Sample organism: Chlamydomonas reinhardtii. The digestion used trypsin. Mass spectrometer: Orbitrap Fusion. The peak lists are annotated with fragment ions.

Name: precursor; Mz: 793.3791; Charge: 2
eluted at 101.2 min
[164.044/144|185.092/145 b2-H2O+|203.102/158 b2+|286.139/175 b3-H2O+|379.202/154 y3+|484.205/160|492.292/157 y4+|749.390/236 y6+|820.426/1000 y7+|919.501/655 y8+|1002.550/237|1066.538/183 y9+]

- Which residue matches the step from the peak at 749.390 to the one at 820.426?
  The gap equals 71.036 and corresponds to alanine (A), which has a residue mass of 71.037.

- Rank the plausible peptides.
  TTTSEM[Oxidation]VAQELGFR
Posterior probability: 99%

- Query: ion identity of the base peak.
  That's y7+ at m/z 820.426, in other words the last 7 residues (AQELGFR), charge 1+.